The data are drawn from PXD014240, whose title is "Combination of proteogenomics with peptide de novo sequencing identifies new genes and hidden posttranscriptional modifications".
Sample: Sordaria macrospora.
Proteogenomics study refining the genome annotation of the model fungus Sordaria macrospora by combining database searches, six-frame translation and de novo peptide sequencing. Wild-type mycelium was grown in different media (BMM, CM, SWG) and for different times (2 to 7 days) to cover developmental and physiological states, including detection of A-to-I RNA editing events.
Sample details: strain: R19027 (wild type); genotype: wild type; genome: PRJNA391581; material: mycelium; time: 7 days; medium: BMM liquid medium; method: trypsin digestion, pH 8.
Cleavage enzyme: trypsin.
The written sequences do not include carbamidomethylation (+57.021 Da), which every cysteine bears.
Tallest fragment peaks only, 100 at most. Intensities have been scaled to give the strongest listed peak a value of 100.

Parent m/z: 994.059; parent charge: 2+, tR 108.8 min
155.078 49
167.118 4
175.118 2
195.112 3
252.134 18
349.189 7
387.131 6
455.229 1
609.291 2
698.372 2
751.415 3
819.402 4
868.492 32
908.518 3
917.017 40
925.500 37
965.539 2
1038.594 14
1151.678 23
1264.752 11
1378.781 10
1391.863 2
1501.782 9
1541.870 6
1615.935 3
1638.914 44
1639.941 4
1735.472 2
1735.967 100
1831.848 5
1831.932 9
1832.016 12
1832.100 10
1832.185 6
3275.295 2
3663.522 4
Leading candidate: GPPPPYNLLLPIITYYR
Confidence in the match: 0.99
Modifications: none
Cleavages seen: 11 of 16
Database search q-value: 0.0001
Taxon: Sordaria macrospora
Order not shown by the fragments: P11-Y16
Labelled peaks:
m/z 1735.967: y14
m/z 1638.914: y13
m/z 917.017: y15^2
m/z 925.500: y7
m/z 868.492: y14^2
m/z 1151.678: y9
m/z 252.134: b3
m/z 1038.594: y8
m/z 1264.752: y10
m/z 349.189: b4
m/z 1541.870: y12
m/z 819.402: b8-NH3
m/z 167.118: int. PP-CO
m/z 195.112: int. PP
m/z 175.118: y1
m/z 965.539: y16^2
m/z 609.291: b6
m/z 455.229: int. PPPY